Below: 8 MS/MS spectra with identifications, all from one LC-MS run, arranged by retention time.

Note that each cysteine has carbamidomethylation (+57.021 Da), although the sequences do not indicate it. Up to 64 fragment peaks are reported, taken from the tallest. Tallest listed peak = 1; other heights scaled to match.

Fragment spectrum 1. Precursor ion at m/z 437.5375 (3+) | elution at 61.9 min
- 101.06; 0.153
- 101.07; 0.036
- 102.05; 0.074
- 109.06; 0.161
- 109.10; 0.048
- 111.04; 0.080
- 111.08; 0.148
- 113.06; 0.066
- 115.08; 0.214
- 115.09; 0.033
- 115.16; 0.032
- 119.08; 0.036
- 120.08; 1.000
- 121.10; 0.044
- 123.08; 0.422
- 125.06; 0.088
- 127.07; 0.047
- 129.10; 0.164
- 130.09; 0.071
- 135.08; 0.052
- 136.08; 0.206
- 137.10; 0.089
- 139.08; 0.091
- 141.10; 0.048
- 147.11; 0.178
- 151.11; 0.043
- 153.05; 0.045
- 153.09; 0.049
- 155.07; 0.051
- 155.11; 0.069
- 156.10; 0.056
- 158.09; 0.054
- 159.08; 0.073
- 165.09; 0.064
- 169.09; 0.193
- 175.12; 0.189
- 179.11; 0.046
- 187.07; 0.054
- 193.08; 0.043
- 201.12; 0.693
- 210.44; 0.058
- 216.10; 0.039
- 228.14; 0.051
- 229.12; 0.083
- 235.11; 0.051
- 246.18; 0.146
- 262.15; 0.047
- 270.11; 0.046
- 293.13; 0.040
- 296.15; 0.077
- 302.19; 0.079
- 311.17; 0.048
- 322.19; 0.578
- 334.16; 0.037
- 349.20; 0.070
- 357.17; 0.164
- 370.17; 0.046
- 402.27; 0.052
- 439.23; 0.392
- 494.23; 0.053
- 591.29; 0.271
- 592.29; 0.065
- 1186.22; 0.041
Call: DITGGEFPGDFR, 0.90
Error: -2.4 ppm
Fragment matches:
| m/z | ion |
|---|---|
| 120.08 | imm. F |
| 201.12 | a2 |
| 322.19 | y2 |
| 591.29 | y5 |
| 175.12 | y1 |
| 229.12 | b2 |
| 296.15 | y5(2+) |
| 102.05 | imm. E |
| 158.09 | y1-NH3 |
| 494.23 | y4 |
| 270.11 | internal PGD |
| 216.10 | internal TGG |

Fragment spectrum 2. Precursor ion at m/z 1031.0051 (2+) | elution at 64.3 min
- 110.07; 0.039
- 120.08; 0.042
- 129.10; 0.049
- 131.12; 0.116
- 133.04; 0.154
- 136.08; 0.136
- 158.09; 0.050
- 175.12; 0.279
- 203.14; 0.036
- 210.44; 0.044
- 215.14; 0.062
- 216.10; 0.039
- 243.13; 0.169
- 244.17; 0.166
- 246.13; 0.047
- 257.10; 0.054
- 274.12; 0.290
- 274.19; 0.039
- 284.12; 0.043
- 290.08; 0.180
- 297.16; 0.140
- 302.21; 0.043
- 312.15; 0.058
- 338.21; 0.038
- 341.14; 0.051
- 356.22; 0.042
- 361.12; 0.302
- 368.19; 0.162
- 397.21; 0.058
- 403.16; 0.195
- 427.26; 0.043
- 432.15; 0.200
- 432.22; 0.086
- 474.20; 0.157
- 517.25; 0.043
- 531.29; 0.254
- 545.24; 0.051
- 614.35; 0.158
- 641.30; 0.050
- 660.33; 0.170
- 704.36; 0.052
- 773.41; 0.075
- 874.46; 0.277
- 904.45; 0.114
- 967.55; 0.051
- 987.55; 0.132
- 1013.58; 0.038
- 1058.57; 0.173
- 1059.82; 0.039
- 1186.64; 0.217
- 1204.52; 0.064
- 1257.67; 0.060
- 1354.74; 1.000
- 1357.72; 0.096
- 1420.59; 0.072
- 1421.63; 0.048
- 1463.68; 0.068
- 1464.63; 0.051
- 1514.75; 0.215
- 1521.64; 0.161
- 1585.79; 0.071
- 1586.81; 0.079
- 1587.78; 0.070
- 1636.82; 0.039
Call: ELLALTTDNADAEATEEVR, 0.90
Error: +2.3 ppm
Fragment matches:
| m/z | ion |
|---|---|
| 175.12 | y1 |
| 243.13 | b2 |
| 1521.64 | y14 |
| 904.45 | y8 |
| 1204.52 | y11 |
| 215.14 | a2 |
| 704.36 | y6 |
| 158.09 | y1-NH3 |
| 427.26 | b4 |
| 356.22 | b3 |
| 274.19 | y2 |
| 338.21 | b3-H2O |

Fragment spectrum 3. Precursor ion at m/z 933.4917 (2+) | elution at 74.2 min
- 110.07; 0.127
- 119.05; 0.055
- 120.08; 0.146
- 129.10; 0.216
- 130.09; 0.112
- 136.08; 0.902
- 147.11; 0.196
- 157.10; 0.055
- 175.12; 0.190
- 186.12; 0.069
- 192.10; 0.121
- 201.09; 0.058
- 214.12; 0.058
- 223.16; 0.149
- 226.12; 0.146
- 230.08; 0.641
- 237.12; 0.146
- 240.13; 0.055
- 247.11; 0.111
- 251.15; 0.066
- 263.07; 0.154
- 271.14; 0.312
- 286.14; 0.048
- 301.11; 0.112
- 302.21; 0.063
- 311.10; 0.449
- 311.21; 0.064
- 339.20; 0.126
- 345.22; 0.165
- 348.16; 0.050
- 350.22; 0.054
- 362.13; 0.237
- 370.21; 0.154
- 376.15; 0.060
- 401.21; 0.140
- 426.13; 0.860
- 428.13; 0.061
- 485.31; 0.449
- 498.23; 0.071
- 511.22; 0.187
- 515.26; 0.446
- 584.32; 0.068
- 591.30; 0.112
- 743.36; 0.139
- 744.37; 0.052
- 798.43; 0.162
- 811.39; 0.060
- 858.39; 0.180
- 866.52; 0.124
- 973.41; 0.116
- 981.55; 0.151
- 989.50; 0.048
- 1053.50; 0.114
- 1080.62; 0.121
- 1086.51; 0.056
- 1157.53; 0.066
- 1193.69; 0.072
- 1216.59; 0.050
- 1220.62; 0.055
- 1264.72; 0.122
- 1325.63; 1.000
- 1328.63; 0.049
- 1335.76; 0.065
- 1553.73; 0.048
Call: NDAETAALVDLHQTLVR, 0.99
Error: +2.4 ppm
Fragment matches:
| m/z | ion |
|---|---|
| 230.08 | b2 |
| 175.12 | y1 |
| 981.55 | y8 |
| 110.07 | imm. H |
| 866.52 | y7 |
| 1264.72 | y11 |
| 1080.62 | y9 |
| 301.11 | b3 |
| 1193.69 | y10 |
| 1335.76 | y12 |

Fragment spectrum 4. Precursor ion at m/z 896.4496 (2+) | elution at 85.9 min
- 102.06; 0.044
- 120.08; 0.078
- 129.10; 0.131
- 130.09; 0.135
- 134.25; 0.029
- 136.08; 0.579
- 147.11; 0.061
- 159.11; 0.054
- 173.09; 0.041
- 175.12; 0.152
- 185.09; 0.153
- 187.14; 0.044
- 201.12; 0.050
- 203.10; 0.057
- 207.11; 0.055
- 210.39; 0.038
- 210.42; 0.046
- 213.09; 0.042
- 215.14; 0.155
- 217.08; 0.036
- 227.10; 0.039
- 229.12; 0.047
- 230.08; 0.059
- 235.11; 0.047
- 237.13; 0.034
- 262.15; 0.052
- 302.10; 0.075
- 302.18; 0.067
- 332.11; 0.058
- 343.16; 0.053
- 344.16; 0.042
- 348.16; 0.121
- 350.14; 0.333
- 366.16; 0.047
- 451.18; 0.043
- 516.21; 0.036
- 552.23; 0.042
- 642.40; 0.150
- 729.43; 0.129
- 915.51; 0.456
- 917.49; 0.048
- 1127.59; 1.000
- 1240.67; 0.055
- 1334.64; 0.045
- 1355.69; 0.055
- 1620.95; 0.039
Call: TTYADLPDWSPALVSR, 0.99
Error: +0.4 ppm
Fragment matches:
| m/z | ion |
|---|---|
| 1127.59 | y10 |
| 136.08 | imm. Y |
| 915.51 | y8 |
| 350.14 | internal YAD |
| 185.09 | b2-H2O |
| 175.12 | y1 |
| 642.40 | y6 |
| 729.43 | y7 |
| 348.16 | b3-H2O |
| 203.10 | b2 |
| 1240.67 | y11 |
| 207.11 | internal YA-CO |
| 1355.69 | y12 |
| 262.15 | y2 |
| 201.12 | internal DL-CO |
| 235.11 | internal YA |
| 366.16 | b3 |
| 229.12 | internal DL |
| 451.18 | internal TYAD |
| 552.23 | b5 |
| 213.09 | internal PD |

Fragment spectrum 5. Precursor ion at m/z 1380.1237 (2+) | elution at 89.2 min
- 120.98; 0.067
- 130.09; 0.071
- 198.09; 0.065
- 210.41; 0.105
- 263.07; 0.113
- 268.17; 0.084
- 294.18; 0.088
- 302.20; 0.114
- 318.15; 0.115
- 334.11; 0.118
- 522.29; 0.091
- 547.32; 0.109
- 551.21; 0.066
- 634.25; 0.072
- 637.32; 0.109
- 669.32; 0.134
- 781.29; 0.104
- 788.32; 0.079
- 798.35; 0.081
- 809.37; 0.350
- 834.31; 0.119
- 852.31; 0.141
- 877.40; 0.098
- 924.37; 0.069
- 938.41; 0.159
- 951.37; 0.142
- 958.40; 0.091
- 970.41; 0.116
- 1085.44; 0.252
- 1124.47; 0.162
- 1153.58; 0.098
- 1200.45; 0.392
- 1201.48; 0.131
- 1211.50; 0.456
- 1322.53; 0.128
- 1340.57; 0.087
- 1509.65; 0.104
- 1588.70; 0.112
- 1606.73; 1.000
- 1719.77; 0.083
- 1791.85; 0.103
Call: GGTTGYDM(+15.99)AVALPGLQSGEEGDDDLFK, 0.90
Error: +1.8 ppm
Fragment matches:
| m/z | ion |
|---|---|
| 1606.73 | y15 |
| 1211.50 | y11 |
| 809.37 | y7 |
| 1124.47 | y10 |
| 938.41 | y8 |
| 951.37 | b10-H2O |
| 852.31 | b9-H2O |
| 1322.53 | y12-NH3 |
| 334.11 | internal DM(+15.99)A |
| 318.15 | internal M(+15.99)AV |
| 263.07 | internal DM(+15.99) |
| 1588.70 | y15-H2O |
| 637.32 | y5 |
| 1509.65 | y14 |
| 781.29 | b8-H2O |
| 522.29 | y4 |
| 294.18 | y2 |
| 268.17 | internal LPG |
| 634.25 | b7-H2O |
| 130.09 | y1-NH3 |
| 198.09 | b3-H2O |

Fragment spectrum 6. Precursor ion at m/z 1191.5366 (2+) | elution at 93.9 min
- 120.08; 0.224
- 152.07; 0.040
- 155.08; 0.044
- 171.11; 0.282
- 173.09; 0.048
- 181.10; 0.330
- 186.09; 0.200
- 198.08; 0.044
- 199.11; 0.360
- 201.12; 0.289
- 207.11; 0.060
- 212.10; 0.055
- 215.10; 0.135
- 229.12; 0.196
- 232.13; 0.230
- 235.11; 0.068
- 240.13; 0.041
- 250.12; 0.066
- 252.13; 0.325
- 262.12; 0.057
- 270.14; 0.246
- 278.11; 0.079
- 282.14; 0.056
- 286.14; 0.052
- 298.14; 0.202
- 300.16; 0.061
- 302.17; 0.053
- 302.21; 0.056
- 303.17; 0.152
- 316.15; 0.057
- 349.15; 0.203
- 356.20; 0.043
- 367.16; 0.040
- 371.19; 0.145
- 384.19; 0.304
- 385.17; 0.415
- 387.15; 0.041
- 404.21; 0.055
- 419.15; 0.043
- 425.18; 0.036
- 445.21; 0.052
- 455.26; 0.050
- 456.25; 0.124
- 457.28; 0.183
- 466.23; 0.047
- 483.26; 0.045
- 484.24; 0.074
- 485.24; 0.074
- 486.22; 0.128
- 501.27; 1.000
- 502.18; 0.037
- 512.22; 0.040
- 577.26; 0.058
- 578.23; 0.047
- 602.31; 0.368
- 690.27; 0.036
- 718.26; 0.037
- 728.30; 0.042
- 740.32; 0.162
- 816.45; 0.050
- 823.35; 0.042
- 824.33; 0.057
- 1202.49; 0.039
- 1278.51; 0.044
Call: DISFNYTSTDTSDFSVTPTANV, 0.90
Error: +1.7 ppm
Fragment matches:
| m/z | ion |
|---|---|
| 501.27 | y5 |
| 602.31 | y6 |
| 199.11 | internal TP |
| 181.10 | internal TP-H2O |
| 252.13 | internal PTA-H2O |
| 384.19 | internal PTAN |
| 201.12 | a2 |
| 171.11 | internal TP-CO |
| 270.14 | internal PTA |
| 232.13 | y2 |
| 120.08 | imm. F |
| 349.15 | internal SFN |
| 298.14 | b3-H2O |
| 186.09 | internal AN |
| 229.12 | b2 |
| 740.32 | b6 |
| 303.17 | y3 |
| 371.19 | internal TPTA |
| 215.10 | y2-NH3 |
| 278.11 | internal NY |
| 484.24 | y5-NH3 |
| 235.11 | internal SF |
| 250.12 | internal NY-CO |
| 300.16 | internal TPT |
| 207.11 | internal SF-CO |
| 577.26 | b5 |
| 262.12 | internal FN |
| 316.15 | b3 |
| 282.14 | internal TPT-H2O |
| 404.21 | y4 |
| 286.14 | y3-NH3 |
| 445.21 | b4-H2O |
| 173.09 | internal TA |
| 483.26 | y5-H2O |
| 155.08 | internal TA-H2O |
| 512.22 | internal SFNY |

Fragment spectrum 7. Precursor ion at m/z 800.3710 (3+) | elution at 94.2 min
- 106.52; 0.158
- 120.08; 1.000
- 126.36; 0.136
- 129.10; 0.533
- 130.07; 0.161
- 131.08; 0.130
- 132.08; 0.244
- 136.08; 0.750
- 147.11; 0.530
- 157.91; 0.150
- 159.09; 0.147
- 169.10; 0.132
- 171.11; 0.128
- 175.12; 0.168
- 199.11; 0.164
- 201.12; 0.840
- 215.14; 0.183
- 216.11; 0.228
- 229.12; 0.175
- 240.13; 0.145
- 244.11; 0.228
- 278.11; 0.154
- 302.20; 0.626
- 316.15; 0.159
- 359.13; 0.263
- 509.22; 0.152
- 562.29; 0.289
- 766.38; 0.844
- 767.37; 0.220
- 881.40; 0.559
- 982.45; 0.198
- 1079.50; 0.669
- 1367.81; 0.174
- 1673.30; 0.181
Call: GWDIEKFESLDPTDGFGTQTR, 0.90
Error: -6.9 ppm
Fragment matches:
| m/z | ion |
|---|---|
| 120.08 | imm. F |
| 766.38 | y7 |
| 201.12 | internal SL |
| 1079.50 | y10 |
| 881.40 | y8 |
| 562.29 | y5 |
| 359.13 | b3 |
| 216.11 | a2 |
| 244.11 | b2 |
| 982.45 | y9 |
| 229.12 | internal DI |
| 175.12 | y1 |
| 199.11 | internal PT |
| 159.09 | imm. W |
| 171.11 | internal PT-CO |

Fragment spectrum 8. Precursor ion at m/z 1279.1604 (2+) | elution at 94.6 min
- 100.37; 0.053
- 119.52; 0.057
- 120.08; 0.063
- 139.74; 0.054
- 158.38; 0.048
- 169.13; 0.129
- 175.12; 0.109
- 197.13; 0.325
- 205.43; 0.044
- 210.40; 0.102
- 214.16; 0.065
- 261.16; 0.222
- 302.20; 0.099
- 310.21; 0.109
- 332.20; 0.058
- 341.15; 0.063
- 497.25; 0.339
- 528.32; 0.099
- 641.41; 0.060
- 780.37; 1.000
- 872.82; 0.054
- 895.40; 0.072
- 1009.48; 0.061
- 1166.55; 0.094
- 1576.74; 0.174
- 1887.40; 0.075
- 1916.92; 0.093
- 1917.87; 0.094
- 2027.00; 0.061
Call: FLAPVLPENPAEISALDPADQGHR, 0.90
Error: +3.5 ppm
Fragment matches:
| m/z | ion |
|---|---|
| 780.37 | y7 |
| 497.25 | y4 |
| 197.13 | internal PV |
| 261.16 | b2 |
| 1576.74 | y15 |
| 169.13 | internal PV-CO |
| 310.21 | internal PVL |
| 175.12 | y1 |
| 528.32 | b5 |
| 1166.55 | y11 |
| 1916.92 | y18 |
| 895.40 | y8 |
| 341.15 | internal PEN |
| 120.08 | imm. F |
| 641.41 | b6 |
| 332.20 | b3 |

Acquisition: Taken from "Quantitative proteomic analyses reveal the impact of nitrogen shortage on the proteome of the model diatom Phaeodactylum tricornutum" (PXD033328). The biological material was derived from Phaeodactylum tricornutum. Conditions of this sample: strain: Pt1 CCMP2561; material: cells; time: 7 days. Proteins were subjected to digestion with trypsin. These are HCD spectra acquired on Q Exactive HF.